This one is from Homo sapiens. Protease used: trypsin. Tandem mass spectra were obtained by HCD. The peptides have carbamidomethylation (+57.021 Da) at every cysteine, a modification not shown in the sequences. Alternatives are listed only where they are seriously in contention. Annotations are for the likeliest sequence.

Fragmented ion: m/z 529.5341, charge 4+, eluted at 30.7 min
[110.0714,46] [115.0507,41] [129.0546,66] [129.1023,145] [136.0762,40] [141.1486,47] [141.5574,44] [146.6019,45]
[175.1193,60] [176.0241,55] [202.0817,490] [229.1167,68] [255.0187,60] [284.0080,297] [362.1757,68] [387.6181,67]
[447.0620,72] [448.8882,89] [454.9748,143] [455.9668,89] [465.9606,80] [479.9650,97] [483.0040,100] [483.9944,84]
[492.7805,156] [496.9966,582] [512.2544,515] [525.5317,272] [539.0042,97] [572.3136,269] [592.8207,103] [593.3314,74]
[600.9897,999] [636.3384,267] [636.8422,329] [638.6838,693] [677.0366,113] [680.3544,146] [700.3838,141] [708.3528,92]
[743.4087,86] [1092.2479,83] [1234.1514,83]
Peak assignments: 175.1193 -> y1, 202.0817 -> b2, 492.7805 -> y8^2, 592.8207 -> y10^2, 600.9897 -> y16^3, 636.3384 -> y11^2, 636.8422 -> y11^2 isotope, 638.6838 -> y17^3, 700.3838 -> y12^2
Rank 1: SNLSEGKKSAELNSPLRER
Confidence: good, 90%
Alternative assignments: n/a
Formula: C87H151N29O32 | Precursor mass error: -0.3 ppm | Explained intensity: 43% | Cleavages seen: 7 of 18 | Organism: Homo sapiens | Order not shown by the fragments: S1-N2, S4-K7, A10-E11, L12-E18